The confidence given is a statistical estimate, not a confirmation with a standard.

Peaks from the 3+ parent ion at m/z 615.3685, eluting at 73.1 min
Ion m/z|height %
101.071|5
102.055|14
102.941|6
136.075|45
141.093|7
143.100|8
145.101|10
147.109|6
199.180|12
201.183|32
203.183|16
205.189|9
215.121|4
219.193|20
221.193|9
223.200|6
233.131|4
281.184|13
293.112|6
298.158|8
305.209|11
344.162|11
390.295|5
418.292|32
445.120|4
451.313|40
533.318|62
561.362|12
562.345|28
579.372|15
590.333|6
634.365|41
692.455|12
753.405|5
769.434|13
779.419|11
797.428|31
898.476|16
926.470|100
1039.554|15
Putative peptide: [iTRAQ8plex]-LDTYEILIQK[iTRAQ8plex] 0.99
Formula: C71[13C]14H142N18[15N]2O24 | Explained intensity: 72% | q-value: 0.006 | From protein: Transferrin receptor protein 1 (Tfrc, Q99376) | Location: 571-580 | Order taken from the database: none
Annotated peaks: 926.470: b5; 533.318: b2; 136.075: immonium Y; 634.365: b3; 451.313: y1; 418.292: b1; 797.428: b4; 562.345: y2-NH3; 898.476: a5; 579.372: y2; 1039.554: b6; 102.055: immonium E; 769.434: a4; 692.455: y3; 561.362: y2-H2O; 305.209: cleaved tag; 779.419: b4-H2O; 293.112: int. YE; 390.295: a1; 101.071: immonium Q

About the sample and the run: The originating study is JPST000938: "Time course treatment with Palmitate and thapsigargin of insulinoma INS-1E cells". Taxon: Rattus rattus. Experimental condition: material: INS-1E insulinoma cells; strain: INS-1E. Peptides were generated by digestion with trypsin. Instrument = LTQ Orbitrap Velos; fragmentation = HCD.